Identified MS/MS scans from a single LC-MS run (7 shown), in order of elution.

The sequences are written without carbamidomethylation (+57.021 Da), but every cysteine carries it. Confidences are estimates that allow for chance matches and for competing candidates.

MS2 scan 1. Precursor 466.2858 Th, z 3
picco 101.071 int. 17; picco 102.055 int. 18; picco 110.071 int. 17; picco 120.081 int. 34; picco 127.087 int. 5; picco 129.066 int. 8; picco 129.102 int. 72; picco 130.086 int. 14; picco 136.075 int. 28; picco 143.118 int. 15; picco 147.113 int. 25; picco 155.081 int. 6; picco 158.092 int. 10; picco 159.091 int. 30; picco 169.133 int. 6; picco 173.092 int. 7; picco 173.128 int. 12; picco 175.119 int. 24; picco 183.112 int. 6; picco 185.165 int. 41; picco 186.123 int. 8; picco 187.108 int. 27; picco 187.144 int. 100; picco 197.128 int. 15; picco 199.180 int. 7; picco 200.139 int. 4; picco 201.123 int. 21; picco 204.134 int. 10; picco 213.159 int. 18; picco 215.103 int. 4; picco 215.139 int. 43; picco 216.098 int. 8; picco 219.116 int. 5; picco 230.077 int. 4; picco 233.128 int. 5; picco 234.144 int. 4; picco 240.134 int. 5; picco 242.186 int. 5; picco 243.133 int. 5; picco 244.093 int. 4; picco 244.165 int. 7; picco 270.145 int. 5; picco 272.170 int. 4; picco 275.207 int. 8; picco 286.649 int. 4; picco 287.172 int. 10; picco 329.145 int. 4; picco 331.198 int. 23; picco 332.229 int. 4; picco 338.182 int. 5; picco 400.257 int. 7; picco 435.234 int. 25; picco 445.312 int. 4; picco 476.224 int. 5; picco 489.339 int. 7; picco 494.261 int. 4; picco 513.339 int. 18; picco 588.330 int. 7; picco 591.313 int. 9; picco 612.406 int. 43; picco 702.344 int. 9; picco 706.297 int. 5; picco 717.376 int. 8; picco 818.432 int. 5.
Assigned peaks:
  110.071 H immonium
  129.102 b2++
  158.092 y1-NH3+
  175.119 y1+
  286.649 y4++
  435.234 y3+
Suggested sequence: KKAILTAVHM[Oxidation]IR
Conf.: highly likely, 90%
Order not fixed by the main ion series: A3-V8, M10-I11

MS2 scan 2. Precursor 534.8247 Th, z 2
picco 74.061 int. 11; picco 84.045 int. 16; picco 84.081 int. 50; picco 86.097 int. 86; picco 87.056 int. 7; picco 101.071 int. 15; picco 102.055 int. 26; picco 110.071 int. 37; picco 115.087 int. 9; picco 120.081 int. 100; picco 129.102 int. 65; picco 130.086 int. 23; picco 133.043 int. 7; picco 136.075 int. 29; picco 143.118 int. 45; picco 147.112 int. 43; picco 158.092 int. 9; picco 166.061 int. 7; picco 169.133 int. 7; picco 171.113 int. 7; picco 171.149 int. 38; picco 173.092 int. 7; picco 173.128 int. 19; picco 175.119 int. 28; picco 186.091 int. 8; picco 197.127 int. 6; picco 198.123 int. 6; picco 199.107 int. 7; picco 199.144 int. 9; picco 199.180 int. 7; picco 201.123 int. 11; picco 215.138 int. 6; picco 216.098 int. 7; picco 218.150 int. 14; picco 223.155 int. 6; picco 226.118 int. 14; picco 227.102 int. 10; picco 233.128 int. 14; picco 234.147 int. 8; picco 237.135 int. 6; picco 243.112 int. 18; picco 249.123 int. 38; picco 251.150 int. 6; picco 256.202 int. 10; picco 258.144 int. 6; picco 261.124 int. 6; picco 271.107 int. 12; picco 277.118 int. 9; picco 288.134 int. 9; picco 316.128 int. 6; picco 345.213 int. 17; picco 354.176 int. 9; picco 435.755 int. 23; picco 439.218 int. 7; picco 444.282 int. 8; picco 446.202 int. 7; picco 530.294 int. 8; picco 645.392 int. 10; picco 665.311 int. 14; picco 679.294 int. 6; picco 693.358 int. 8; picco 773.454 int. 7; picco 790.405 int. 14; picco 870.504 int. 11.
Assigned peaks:
  84.045 Q-NH3 immonium
  84.081 K-NH3 immonium
  86.097 L/I immonium
  101.071 Q immonium
  129.102 y1-H2O+
  130.086 y1-NH3+
  147.112 y1+
  171.149 a2+
  199.144 b2+
  201.123 y2-NH3+
  218.150 y2+
  354.176 int PQQ
  435.755 y8++
  645.392 y6+
  773.454 y7+
  870.504 y8+
Suggested sequence: VVPQQSLVAK
Conf.: almost certain, 99%
Order not fixed by the main ion series: Q5-V8

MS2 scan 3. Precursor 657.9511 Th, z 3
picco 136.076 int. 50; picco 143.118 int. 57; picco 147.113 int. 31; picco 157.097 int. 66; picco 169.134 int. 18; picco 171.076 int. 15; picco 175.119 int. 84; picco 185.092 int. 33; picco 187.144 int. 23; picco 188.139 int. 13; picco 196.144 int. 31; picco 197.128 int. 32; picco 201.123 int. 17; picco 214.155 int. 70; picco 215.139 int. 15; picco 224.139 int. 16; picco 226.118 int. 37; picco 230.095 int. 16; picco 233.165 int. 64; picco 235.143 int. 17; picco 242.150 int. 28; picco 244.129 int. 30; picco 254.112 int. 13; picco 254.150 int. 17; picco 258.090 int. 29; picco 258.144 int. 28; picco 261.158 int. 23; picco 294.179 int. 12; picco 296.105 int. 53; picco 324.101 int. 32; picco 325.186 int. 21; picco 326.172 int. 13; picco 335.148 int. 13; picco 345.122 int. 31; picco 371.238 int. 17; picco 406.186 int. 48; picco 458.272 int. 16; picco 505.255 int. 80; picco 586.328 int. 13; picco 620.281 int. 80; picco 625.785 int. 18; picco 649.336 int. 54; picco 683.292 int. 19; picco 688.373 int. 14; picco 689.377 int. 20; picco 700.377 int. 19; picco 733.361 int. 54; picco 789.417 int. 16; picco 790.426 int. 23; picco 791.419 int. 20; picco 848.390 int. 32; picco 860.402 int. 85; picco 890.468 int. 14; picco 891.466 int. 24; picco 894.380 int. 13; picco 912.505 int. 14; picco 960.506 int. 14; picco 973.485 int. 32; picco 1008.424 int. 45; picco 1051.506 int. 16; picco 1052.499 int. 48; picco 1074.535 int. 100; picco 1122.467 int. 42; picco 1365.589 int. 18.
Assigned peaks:
  136.076 Y immonium
  157.097 a2+
  175.119 y1+
  185.092 b2+
  335.148 y2+
  345.122 b3+
  406.186 y3+
  505.255 y4+
  620.281 y5+
  625.785 y10++
  683.292 y11++
  733.361 y6+
  848.390 y7+
  894.380 y14++
  1008.424 y8+
  1122.467 y9+
  1365.589 y11+
Suggested sequence: SPCYVDKNCDLDVACR
Conf.: almost certain, 99%
Order not fixed by the main ion series: S1-P2, Y4-V5

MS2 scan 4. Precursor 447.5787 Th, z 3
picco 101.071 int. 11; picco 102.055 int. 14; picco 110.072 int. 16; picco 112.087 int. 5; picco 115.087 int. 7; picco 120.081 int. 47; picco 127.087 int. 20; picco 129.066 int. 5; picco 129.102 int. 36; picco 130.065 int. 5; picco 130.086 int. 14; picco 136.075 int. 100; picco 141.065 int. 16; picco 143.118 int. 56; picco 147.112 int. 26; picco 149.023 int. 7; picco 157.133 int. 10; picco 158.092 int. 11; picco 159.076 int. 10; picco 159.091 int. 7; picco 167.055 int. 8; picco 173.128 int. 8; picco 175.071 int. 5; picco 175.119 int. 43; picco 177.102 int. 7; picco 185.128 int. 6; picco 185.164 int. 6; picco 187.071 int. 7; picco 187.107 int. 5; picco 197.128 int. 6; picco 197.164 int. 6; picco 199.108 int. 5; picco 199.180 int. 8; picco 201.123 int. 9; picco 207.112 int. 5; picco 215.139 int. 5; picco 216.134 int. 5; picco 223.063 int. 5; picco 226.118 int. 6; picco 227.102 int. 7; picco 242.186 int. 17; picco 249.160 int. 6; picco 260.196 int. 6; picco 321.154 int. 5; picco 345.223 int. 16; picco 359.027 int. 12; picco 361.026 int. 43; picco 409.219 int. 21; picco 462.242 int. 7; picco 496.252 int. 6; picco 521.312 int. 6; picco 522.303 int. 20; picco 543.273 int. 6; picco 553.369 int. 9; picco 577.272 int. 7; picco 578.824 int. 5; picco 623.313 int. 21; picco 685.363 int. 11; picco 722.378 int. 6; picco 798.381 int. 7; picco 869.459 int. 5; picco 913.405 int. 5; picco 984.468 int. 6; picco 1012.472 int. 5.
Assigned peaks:
  102.055 E immonium
  112.087 R-NH3 immonium
  136.075 Y immonium
  158.092 y1-NH3+
  159.091 b3++
  175.119 y1+
  199.108 b2-NH3+
  216.134 b2+
  321.154 y2-NH3+
  409.219 y3+
  522.303 y4+
  543.273 b5+
  685.363 y5+
Suggested sequence: SKTPEIYLAYR
Conf.: almost certain, 99%
Order not fixed by the main ion series: S1-K2, P4-E5, A9-Y10

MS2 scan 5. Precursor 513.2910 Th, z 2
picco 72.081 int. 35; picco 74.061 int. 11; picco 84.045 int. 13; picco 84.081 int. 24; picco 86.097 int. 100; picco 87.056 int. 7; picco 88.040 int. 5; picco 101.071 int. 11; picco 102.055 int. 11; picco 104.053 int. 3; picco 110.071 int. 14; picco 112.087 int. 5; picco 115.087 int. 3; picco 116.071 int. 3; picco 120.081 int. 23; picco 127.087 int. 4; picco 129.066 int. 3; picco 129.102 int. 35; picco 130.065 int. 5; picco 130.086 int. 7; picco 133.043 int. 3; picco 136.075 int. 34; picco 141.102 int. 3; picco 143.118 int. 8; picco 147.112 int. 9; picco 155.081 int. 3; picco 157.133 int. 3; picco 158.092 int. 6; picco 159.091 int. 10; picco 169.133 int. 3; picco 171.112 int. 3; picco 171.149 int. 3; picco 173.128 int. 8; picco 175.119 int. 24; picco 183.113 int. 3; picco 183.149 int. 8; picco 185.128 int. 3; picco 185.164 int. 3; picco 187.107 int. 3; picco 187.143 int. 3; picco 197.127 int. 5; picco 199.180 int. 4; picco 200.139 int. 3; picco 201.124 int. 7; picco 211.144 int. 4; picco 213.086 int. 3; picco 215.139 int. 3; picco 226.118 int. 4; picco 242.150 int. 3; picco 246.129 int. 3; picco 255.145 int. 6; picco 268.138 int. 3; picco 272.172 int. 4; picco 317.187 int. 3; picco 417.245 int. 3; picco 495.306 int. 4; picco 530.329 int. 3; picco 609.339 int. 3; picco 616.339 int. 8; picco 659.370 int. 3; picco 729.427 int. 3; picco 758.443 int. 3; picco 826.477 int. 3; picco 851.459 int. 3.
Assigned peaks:
  72.081 V immonium
  84.045 a1+
  86.097 L/I immonium
  101.071 Q immonium
  102.055 E immonium
  112.087 R-NH3 immonium
  158.092 y1-NH3+
  175.119 y1+
  268.138 b2+
  417.245 y3+
  530.329 y4+
  609.339 b5+
  659.370 y5+
  758.443 y6+
  851.459 b7+
Suggested sequence: [Gln->pyro-Glu]-QRVELLER
Conf.: almost certain, 99%
Order not fixed by the main ion series: Q1-R2, L6-E7

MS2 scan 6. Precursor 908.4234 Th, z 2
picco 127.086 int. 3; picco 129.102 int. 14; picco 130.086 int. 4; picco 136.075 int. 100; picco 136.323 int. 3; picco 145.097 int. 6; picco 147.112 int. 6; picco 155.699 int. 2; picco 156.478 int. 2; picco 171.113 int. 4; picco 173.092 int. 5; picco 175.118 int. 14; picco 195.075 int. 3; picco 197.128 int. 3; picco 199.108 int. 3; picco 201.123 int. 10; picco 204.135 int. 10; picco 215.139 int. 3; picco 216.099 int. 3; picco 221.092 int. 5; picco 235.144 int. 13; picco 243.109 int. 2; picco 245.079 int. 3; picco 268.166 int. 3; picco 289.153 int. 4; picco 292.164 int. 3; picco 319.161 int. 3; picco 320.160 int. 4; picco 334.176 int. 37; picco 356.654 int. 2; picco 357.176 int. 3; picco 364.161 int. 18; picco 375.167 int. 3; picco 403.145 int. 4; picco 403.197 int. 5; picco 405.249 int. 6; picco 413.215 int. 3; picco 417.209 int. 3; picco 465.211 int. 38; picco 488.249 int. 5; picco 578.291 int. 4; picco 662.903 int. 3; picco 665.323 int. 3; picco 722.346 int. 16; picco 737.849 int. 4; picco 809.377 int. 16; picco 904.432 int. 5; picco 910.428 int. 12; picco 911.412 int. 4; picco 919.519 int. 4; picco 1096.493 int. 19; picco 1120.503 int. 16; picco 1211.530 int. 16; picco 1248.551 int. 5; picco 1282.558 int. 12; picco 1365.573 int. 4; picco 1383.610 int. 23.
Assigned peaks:
  129.102 y1-H2O+
  130.086 y1-NH3+
  136.075 Y immonium
  145.097 int TA-CO
  147.112 y1+
  171.113 b2+
  173.092 int TA
  197.128 int IT-H2O
  201.123 int VT
  204.135 y2+
  215.139 int IT
  221.092 int GY
  320.160 int GYV
  334.176 b3+
  364.161 y3+
  375.167 int ITC
  403.145 int DGET
  465.211 y4+
  578.291 y5+
  665.323 y6+
  722.346 y7+
  809.377 y8+
  910.428 y9+
  1096.493 y11+
  1211.530 y12+
  1282.558 y13+
  1365.573 y14-H2O+
  1383.610 y14+
Suggested sequence: LGYVTADGETSGSITCGK
Conf.: almost certain, 99%
Order not fixed by the main ion series: L1-G2, G8-E9

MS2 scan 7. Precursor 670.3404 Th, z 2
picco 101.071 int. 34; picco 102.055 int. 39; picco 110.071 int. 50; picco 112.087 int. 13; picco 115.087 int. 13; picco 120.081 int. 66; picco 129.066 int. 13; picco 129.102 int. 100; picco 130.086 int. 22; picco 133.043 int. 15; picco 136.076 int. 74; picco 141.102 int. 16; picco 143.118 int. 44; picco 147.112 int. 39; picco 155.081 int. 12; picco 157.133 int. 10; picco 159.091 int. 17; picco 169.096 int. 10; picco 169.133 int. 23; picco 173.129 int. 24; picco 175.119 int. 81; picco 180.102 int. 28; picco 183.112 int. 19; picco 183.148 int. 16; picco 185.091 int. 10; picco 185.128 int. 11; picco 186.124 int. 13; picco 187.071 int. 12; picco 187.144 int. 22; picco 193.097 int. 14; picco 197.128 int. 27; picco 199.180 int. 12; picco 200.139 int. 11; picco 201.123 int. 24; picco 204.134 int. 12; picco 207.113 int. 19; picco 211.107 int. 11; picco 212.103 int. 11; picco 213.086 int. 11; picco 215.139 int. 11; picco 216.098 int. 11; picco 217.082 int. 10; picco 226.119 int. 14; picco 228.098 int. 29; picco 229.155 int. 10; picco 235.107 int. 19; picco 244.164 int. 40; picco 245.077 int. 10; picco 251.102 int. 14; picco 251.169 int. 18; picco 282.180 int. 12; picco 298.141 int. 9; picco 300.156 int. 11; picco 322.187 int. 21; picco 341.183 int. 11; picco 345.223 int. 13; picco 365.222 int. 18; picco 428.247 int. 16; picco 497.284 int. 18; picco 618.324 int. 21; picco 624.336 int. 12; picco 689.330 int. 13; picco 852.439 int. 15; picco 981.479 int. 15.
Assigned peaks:
  102.055 E immonium
  129.102 y1-H2O+
  130.086 y1-NH3+
  136.076 Y immonium
  147.112 y1+
  200.139 y2-H2O+
  201.123 y2-NH3+
  228.098 b3-H2O+
  341.183 b4-H2O+
  624.336 y6+
  852.439 y8+
  981.479 y9+
Suggested sequence: GSTLEEVYGSVAK
Conf.: highly likely, 90%
Order not fixed by the main ion series: G1-L4, E6-V7, Y8-A12

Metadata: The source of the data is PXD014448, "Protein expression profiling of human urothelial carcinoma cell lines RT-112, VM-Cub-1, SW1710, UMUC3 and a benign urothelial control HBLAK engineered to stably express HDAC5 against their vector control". The origin of the sample is Homo sapiens. Sample conditions: strain: RT-112; material: cultured cells; genotype: HDAC5 overexpression (lentiviral); health: urothelial carcinoma; medium: DMEM GlutaMAX with 10% fetal calf serum. Proteolysis: trypsin. Mass spectrometer: Q Exactive. Fragmentation method: HCD.